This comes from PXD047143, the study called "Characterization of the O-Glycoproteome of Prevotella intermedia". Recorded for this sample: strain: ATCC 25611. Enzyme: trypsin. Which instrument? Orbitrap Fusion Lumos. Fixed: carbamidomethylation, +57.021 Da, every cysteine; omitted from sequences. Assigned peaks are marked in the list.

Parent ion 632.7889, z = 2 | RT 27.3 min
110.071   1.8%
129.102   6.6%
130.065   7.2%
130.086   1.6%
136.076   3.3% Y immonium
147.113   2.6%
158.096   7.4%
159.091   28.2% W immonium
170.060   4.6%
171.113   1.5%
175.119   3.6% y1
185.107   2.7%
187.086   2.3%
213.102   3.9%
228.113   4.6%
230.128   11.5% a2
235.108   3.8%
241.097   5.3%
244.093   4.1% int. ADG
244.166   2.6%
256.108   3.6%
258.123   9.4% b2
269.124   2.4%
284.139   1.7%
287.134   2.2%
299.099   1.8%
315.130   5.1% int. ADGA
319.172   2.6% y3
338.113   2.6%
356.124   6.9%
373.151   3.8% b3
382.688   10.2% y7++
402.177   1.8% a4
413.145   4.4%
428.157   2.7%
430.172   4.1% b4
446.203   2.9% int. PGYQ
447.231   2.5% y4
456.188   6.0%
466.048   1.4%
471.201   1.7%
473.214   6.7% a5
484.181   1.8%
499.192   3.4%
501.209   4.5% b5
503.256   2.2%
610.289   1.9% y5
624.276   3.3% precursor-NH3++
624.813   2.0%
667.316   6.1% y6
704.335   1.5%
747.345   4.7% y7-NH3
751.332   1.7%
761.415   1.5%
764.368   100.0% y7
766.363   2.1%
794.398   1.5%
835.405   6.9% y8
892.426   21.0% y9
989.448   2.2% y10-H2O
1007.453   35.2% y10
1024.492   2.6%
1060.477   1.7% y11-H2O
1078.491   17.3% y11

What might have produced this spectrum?
WADGAPGYQSGR (confidence 0.99)

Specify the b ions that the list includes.
b2, b3, b4 and b5.

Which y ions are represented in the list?
y1, y3, y4, y5, y6, y7, y8, y9, y10 and y11.